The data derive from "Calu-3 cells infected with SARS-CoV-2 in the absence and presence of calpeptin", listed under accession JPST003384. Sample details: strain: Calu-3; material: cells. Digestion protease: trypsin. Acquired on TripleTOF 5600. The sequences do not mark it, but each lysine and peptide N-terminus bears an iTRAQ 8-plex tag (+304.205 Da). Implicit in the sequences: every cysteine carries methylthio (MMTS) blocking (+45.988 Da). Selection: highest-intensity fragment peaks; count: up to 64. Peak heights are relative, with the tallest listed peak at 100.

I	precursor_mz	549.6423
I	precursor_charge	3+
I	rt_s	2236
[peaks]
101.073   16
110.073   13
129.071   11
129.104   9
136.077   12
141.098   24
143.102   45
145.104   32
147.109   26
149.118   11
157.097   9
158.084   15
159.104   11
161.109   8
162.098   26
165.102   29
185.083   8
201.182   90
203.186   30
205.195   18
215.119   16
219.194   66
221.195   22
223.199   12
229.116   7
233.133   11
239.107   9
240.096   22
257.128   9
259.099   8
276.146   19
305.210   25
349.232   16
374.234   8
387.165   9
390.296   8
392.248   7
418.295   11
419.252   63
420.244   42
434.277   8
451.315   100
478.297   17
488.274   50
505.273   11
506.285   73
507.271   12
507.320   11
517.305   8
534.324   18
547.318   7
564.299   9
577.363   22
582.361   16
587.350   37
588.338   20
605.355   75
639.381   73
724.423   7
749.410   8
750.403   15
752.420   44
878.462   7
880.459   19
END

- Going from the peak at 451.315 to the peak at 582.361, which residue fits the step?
  Measured gap 131.046 versus residue mass 131.040: a match to methionine (M).

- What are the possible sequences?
  NSVFQQGMK
Estimated confidence: 0.99

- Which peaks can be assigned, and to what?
  y1 = 451.315 | y2 = 582.361 | y3 = 639.381 | b1 = 419.252 | b2 = 506.285 | b3 = 605.355 | b4 = 752.420 | y4-NH3 = 750.403 | y5-NH3 = 878.462 | b2-H2O = 488.274 | b3-H2O = 587.350 | a2 = 478.297 | a3 = 577.363 | a4 = 724.423 | tag ion = 305.210

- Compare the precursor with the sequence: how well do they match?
  Theoretical m/z = 549.6430, thus error = -1.3 ppm.

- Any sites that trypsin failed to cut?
  None were missed.

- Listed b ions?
  b1, b2, b3 and b4.

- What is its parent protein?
  Sodium/potassium-transporting ATPase subunit alpha-1 (ATP1A1, P05023), residues 942 to 950; number of other genes with the same peptide: 2.